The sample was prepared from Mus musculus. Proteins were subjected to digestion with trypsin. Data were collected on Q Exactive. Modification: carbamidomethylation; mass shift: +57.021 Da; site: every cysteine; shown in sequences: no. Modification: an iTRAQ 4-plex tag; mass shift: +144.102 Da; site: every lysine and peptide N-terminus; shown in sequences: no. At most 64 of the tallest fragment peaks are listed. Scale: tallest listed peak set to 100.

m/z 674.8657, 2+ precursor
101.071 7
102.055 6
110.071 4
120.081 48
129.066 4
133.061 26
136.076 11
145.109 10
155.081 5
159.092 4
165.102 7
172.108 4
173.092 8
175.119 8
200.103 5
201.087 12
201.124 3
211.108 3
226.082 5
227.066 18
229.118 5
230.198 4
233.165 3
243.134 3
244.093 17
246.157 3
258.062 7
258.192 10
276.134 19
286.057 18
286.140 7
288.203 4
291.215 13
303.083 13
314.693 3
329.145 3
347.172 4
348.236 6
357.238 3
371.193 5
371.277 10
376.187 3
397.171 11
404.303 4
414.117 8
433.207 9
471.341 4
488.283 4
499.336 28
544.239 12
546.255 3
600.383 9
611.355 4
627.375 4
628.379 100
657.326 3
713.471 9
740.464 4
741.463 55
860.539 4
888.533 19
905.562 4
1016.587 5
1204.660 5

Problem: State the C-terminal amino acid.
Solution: It is asparagine (N).

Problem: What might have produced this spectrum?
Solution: ILQEIFQAEN, probability 99%

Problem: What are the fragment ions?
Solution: {"628.379": "b4", "741.463": "b5", "120.081": "immonium F", "499.336": "b3", "133.061": "y1", "888.533": "b6", "276.134": "internal-FQ", "244.093": "y2-H2O", "201.087": "internal-AE", "145.109": "whole tag", "371.277": "b2", "258.192": "b1", "600.383": "a4", "713.471": "a5", "173.092": "internal-AE-CO", "101.071": "immonium Q", "102.055": "immonium E", "200.103": "internal-QA", "371.193": "internal-LQE", "1016.587": "b7", "471.341": "a3", "230.198": "a1", "611.355": "b4-NH3", "347.172": "internal-FQA", "860.539": "a6", "172.108": "internal-QA-CO", "329.145": "internal-QAE", "243.134": "internal-EI"}

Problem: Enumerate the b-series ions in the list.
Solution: b1, b2, b3, b4, b5, b6 and b7.

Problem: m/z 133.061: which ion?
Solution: The ion observed at m/z 133.061 is y1. It represents the last residue (N), charge 1+.

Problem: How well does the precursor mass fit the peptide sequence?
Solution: Theoretical m/z 674.8651; mass error +0.9 ppm.